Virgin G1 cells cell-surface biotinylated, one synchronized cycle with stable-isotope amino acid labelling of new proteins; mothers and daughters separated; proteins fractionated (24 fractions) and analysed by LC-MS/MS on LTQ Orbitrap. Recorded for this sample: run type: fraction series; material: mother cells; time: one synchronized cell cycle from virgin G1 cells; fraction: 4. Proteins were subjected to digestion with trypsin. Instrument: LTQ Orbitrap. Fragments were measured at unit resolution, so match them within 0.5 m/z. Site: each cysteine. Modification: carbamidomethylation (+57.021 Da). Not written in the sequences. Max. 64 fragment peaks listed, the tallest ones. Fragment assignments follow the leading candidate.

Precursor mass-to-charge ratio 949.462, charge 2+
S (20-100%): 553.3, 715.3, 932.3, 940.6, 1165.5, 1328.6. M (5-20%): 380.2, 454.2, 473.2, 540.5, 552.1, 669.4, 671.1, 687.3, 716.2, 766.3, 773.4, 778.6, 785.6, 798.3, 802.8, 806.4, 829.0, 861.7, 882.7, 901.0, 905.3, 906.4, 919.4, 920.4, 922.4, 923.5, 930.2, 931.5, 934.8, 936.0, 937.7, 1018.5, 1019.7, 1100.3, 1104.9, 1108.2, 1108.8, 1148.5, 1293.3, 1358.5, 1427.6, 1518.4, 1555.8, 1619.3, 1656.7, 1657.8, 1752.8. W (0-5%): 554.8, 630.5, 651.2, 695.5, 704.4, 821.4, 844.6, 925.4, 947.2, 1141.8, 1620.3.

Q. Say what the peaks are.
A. 380.2 y3 | 540.5 y4 | 669.4 y5 | 798.3 y6 | 1108.8 y8 | 554.8 y8(2+) | 1165.5 y9 | 1328.6 y10 | 1427.6 y11 | 1555.8 y12 | 778.6 y12(2+) | 1656.7 y13 | 829.0 y13(2+) | 937.7 b8 | 1358.5 b11 | 1148.5 y9-17 | 1752.8 y14-17 | 454.2 b4-17 | 552.1 b5-18 | 553.3 b5-17 | 715.3 b6-18 | 773.4 b7-17 | 919.4 b8-18 | 920.4 b8-17 | 940.6 parent-18(2+) | 1657.8 y13 iso1

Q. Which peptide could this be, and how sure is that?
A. QITQVYGFYEECLNK(+6)
Confidence: secure

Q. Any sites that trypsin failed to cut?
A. Count: 0.

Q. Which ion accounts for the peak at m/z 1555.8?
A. At m/z 1555.8: y12, corresponding to the last 12 residues (QVYGFYEECLNK), charge 1+.

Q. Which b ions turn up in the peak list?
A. b8 and b11.